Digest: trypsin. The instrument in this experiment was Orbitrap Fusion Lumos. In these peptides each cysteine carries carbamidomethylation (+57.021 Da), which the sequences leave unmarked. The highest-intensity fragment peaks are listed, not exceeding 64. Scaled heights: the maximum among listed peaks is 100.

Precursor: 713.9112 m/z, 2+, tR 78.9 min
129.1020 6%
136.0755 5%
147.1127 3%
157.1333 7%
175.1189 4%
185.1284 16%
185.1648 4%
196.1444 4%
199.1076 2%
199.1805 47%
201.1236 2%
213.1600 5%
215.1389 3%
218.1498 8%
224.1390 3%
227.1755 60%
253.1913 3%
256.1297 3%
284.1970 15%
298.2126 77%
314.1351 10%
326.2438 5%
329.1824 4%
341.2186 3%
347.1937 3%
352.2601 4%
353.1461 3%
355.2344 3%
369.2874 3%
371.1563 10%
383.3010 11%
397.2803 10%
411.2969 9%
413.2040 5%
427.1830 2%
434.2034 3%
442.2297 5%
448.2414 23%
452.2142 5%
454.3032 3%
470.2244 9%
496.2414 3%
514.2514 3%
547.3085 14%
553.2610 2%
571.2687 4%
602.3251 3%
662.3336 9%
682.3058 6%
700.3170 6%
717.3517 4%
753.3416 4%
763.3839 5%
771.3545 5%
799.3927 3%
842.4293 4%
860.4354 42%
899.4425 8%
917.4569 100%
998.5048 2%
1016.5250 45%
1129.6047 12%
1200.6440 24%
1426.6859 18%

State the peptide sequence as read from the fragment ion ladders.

Since the precursor at m/z 713.9112 has charge 2+, its neutral mass is 1425.808 Da.

The y series is read from the C-terminus and starts from water plus a proton (19.018):
y1 147.1127: +128.0949 = K
y2 218.1498: +71.0371 = A
y3 347.1937: +129.0439 = E
y4 448.2414: +101.0477 = T
y5 547.3085: +99.0671 = V
y6 662.3336: +115.0251 = D
y7 763.3839: +101.0503 = T
y8 860.4354: +97.0515 = P
y9 917.4569: +57.0215 = G
y10 1016.5250: +99.0681 = V
y11 1129.6047: +113.0797 = L/I
y12 1200.6440: +71.0393 = A
Last y -> MH+ (whole peptide): 226.17 = a mass that would fit L/I + L/I

The b ladder begins at 1.007 (a proton) and is read from the N-terminus:
b2 227.1755: +226.1682 = a mass that would fit L/I + L/I
b3 298.2126: +71.0371 = A
b4 411.2969: +113.0843 = L/I

The steps fix <226.1682>ALVGPTDVTEAK, where a mass stands for residues that they leave open. L = Leu or Ile.

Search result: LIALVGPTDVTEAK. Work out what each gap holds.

- LI: calculated 226.168, observed 226.1682
The peptide's calculated mass is 1425.808 Da.

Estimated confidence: 0.99
Explained peaks:
ion	m/z
y1-H2O	129.1020
y1	147.1127
internal-IA-CO	157.1333
internal-IA	185.1284
internal-LV-CO	185.1648
internal-PT	199.1076
a2	199.1805
y2-NH3	201.1236
internal-LV	213.1600
y2	218.1498
b2	227.1755
internal-GPT	256.1297
internal-ALV	284.1970
b3	298.2126
internal-PTD	314.1351
y3-H2O	329.1824
internal-ALVG	341.2186
y3	347.1937
internal-GPTD	371.1563
a4	383.3010
internal-IALV	397.2803
b4	411.2969
internal-PTDV	413.2040
y4	448.2414
internal-PTDVT	514.2514
y5	547.3085
y6	662.3336
y7	763.3839
y8-H2O	842.4293
y8	860.4354
y9-H2O	899.4425
y9	917.4569
y10	1016.5250
y11	1129.6047
y12	1200.6440